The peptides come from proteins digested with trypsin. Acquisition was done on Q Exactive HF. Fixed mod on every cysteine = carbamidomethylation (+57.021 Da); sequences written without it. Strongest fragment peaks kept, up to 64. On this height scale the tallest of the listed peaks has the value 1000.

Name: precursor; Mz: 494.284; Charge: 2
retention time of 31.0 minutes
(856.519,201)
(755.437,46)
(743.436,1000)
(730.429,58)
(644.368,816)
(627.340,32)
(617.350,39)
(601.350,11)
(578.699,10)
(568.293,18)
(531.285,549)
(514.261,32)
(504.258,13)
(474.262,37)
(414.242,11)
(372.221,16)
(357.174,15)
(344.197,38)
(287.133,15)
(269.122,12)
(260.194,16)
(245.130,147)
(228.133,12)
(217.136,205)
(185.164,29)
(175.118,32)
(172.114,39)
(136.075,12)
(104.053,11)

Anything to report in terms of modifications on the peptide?
No, none to report.

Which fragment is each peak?
ion	m/z
M immonium	104.053
y1	175.118
a2	217.136
int(IGG)	228.133
b2	245.130
y2-NH3	287.133
b3	344.197
int(GGLE)	357.174
y7²⁺	372.221
y4	474.262
y5-NH3	514.261
y5	531.285
y6-NH3	627.340
y6	644.368
y7	743.436
y8	856.519

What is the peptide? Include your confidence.
1. MLVIGGLER - secure